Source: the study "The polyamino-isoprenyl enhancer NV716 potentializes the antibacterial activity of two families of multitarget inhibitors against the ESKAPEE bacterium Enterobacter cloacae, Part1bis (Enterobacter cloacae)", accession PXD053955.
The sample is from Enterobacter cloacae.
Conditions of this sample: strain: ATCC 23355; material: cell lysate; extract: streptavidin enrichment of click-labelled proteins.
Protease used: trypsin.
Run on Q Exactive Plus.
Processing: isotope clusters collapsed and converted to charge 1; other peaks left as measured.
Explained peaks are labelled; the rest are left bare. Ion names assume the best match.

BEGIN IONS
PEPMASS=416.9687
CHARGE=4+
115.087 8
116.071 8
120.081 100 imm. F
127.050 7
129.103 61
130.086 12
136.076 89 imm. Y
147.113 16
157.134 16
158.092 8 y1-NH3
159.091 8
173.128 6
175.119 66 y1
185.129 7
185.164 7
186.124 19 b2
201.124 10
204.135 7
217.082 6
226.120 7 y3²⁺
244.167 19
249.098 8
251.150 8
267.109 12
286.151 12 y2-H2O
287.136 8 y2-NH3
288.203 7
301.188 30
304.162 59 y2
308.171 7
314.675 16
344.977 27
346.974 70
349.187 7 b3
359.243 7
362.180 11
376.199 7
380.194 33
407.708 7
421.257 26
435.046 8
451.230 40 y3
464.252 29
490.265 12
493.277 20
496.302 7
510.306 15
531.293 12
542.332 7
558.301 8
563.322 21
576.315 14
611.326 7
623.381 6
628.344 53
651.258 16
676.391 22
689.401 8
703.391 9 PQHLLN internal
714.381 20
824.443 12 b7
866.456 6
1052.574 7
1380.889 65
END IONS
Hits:
1. GKYPQHLLNYFER: very strong
Modifications: none | Theoretical neutral mass: 1663.8471 Da | Precursor mass error: -0.8 ppm | Share of listed intensity explained: 34% | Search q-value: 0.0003 | Observed mass: 1663.846 Da | Order taken from the database: G1-K2, P4-L7, L8-Y10